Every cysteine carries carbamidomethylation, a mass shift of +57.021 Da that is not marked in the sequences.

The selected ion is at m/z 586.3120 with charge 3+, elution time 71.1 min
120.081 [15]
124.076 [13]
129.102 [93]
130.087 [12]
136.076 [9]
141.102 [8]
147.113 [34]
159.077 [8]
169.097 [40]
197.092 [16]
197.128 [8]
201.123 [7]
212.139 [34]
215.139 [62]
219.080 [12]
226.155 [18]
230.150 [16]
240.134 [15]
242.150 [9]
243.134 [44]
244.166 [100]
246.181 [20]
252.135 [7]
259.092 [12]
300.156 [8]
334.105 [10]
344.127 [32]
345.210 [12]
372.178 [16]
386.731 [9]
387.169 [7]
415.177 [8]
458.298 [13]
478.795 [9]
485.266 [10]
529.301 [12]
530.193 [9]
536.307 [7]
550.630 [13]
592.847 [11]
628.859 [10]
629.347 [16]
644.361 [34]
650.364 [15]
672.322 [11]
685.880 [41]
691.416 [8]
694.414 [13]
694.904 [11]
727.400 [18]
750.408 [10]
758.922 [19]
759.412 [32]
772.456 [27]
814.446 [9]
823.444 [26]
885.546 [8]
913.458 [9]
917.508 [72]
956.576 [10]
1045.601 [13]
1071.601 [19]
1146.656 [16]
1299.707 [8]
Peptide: AS[Dehydrated]VM[Oxidation]ADIDALKADITPK (favoured, 75%); or none of these (outside chance, 25%)
Neutral mass: 1755.914 Da
Assignments: 244.166 y2; 129.102 y1-H2O; 685.880 y13^2; 147.113 y1; 644.361 y6; 212.139 a3; 772.456 y7; 1071.601 y10; 226.155 y2-H2O; 650.364 y12^2; 240.134 b3; 458.298 y4; 130.087 y1-NH3; 345.210 y3; 592.847 y11^2; 334.105 internal M[Oxidation]AD; 956.576 y9; 386.731 y7^2; 478.795 y9^2; 300.156 internal ADI; 1299.707 y12; 885.546 y8; 387.169 b4; 536.307 y10^2

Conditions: The sample originates from Dicentrarchus labrax. Recorded for this sample: material: blood serum. Peptides were generated by digestion with trypsin. Acquisition instrument: Orbitrap Exploris 480.